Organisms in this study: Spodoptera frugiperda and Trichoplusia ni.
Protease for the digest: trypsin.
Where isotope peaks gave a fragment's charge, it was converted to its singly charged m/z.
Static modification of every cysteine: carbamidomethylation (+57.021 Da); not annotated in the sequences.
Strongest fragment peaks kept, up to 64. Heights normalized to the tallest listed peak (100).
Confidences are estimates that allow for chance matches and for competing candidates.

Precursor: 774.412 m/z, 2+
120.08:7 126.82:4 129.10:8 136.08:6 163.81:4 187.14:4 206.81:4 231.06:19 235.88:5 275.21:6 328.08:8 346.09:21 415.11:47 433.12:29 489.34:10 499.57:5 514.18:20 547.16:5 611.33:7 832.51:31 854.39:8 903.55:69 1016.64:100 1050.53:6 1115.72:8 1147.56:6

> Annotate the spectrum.
ion	m/z
y1-H2O	129.10
b2	231.06
y2	275.21
b3-H2O	328.08
b3	346.09
b4-H2O	415.11
b4	433.12
y4	489.34
b5-H2O	514.18
y7	832.51
y8	903.55
y9	1016.64

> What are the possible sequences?
DDDSVIATLETLKK - 0.99

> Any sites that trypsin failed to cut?
1 found, after K13.

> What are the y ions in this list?
y2, y4, y7, y8 and y9.

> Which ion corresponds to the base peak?
The ion y9 gives the peak at m/z 1016.64; it corresponds to the last 9 residues (IATLETLKK), charge 1+.

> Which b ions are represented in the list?
b2, b3 and b4.